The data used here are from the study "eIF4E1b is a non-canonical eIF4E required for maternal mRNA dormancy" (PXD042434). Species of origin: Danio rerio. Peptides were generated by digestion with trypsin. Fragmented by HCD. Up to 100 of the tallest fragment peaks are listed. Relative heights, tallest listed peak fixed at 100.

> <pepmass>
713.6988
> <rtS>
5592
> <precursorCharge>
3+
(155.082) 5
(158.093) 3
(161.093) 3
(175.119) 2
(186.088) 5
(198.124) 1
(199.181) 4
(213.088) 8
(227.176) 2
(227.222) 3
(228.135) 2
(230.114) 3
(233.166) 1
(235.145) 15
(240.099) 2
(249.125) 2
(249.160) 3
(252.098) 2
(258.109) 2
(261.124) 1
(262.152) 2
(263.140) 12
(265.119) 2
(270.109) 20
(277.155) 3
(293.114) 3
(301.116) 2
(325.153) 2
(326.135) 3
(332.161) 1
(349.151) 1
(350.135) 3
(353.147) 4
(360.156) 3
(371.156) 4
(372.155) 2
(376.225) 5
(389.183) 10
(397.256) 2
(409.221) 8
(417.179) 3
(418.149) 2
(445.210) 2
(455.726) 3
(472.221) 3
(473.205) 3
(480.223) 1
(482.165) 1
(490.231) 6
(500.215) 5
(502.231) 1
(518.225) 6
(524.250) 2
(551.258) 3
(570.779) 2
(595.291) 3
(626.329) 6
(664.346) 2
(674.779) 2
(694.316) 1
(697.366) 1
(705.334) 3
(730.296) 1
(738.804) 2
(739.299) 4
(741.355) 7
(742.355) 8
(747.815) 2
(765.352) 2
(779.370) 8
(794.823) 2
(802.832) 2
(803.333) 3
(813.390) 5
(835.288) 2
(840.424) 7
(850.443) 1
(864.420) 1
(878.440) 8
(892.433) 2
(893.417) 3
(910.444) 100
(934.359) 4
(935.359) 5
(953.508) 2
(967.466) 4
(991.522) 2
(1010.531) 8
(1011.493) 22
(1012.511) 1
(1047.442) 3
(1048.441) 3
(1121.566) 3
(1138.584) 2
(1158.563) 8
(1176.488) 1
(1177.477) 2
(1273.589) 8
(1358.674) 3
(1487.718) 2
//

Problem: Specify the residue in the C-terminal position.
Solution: It is lysine (K).

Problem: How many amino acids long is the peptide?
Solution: It contains 19 residues.

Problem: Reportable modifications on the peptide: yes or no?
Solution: No reportable modification.

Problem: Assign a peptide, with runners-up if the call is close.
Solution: VYLIYEGYQGLVDGGDHIK (0.99)

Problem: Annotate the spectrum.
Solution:
m/z 235.145: a2
m/z 263.140: b2
m/z 1010.531: y10
m/z 741.355: y7
m/z 840.424: y8
m/z 626.329: y6
m/z 376.225: b3
m/z 1358.674: y13
m/z 350.135: int YEG
m/z 1121.566: y11-NH3
m/z 1138.584: y11
m/z 397.256: y3
m/z 1487.718: y14
m/z 953.508: y9
m/z 349.151: int GYQ

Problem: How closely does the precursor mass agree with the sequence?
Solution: Error in ppm: +2.9 (calculated m/z 713.6967).